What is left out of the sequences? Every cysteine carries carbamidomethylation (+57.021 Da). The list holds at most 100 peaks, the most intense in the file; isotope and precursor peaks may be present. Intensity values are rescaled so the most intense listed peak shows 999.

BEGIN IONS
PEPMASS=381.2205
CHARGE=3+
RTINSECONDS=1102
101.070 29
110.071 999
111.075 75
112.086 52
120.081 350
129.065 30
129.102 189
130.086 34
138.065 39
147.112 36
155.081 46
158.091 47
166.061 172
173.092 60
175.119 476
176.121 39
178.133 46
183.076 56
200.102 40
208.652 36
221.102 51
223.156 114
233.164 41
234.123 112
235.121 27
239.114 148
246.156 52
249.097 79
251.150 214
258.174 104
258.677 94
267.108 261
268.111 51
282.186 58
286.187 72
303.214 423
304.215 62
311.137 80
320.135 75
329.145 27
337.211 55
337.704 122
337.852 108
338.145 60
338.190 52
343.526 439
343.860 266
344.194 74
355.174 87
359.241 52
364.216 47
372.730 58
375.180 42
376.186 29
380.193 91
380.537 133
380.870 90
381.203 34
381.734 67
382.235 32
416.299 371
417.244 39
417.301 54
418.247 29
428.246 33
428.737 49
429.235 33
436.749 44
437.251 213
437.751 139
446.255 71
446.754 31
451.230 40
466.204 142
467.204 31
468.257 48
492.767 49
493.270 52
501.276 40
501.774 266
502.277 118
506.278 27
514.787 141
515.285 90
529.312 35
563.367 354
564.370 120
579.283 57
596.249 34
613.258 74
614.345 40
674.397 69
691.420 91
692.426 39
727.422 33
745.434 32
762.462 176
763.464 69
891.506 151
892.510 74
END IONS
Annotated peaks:
- 101.07: immonium Q
- 110.07: immonium H
- 111.08: immonium H iso1
- 112.09: immonium R-NH3
- 120.08: immonium F
- 158.09: y1-NH3
- 175.12: y1
- 176.12: y1 iso1
- 200.10: int AQ
- 208.65: y3^2
- 223.16: a2
- 239.11: int HE-CO
- 249.10: int HE-H2O
- 251.15: b2
- 267.11: int HE
- 268.11: int HE iso1
- 282.19: y4^2
- 286.19: y2-NH3
- 303.21: y2
- 304.22: y2 iso1
- 311.14: int EAQ-H2O
- 320.14: int HEA-H2O
- 329.15: int EAQ
- 337.70: y5-NH3^2
- 338.15: int HEA
- 343.53: y8^3
- 343.86: y8^3 iso1
- 344.19: y8^3 iso2
- 416.30: y3
- 417.30: y3 iso1
- 437.25: y7-H2O^2
- 437.75: y7-H2O^2 iso1
- 446.26: y7^2
- 446.75: y7^2 iso1
- 451.23: b4
- 466.20: int HEAQ
- 467.20: int HEAQ iso1
- 506.28: y8-NH3^2
- 514.79: y8^2
- 515.29: y8^2 iso1
- 563.37: y4
- 564.37: y4 iso1
- 579.28: b5
- 674.40: y5-NH3
- 691.42: y5
- 692.43: y5 iso1
- 745.43: y6-NH3
- 762.46: y6
- 763.46: y6 iso1
- 891.51: y7
- 892.51: y7 iso1
Top candidate: IHEAQFIKR, very high, 99%
Calculated mass: 1140.6404 Da
Error: -0.6 ppm
Bond coverage: 8 of 8

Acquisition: Conditions of this sample: run type: standard. For these spectra the fragmentation method was HCD. Sample: chemically synthesised peptides.